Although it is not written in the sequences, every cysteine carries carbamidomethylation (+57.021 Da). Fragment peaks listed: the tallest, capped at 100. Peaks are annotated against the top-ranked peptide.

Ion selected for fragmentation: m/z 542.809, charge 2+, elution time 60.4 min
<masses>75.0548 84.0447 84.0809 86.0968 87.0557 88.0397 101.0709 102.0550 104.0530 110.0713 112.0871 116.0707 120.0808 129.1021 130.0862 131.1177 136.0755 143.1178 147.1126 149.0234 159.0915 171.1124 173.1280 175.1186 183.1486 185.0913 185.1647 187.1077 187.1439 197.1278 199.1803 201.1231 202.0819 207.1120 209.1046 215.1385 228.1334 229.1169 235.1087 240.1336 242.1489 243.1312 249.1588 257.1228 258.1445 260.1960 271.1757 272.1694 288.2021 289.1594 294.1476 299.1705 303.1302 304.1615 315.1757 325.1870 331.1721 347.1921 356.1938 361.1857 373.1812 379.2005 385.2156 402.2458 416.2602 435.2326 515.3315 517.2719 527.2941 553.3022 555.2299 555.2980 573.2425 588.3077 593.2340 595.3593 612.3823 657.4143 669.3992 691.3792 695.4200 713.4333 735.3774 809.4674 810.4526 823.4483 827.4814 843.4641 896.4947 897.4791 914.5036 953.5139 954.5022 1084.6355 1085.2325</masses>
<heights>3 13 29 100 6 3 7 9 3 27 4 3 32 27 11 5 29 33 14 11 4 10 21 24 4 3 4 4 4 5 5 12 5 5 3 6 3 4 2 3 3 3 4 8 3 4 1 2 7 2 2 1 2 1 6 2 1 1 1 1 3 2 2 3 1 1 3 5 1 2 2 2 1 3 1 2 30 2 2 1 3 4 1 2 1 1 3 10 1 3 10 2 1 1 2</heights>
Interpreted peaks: [(175.1186, "y1"), (288.2021, "y2"), (402.2458, "y3"), (515.3315, "y4"), (612.3823, "y5"), (713.4333, "y6"), (914.5036, "y8"), (171.1124, "b2"), (258.1445, "b3"), (271.1757, "y2-NH3"), (385.2156, "y3-NH3"), (595.3593, "y5-NH3"), (695.4200, "y6-H2O"), (809.4674, "y7-H2O"), (810.4526, "y7-NH3"), (896.4947, "y8-H2O"), (897.4791, "y8-NH3"), (240.1336, "b3-H2O"), (143.1178, "a2"), (303.1302, "SNT internal"), (325.1870, "PIN internal"), (86.0968, "imm. L/I"), (87.0557, "imm. N"), (112.0871, "imm. R-NH3")]
Interpretation: GISNTPINLR, probability 0.99
Elemental formula: C46H81N15O15 | Monoisotopic mass: 1083.6037 Da | Share of listed intensity explained: 39%

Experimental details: The sample was obtained from Schistosoma mansoni. Sample conditions: material: male posterior third (back end); time: adult, 45 days after mouse infection; sex: male. The protease used was trypsin.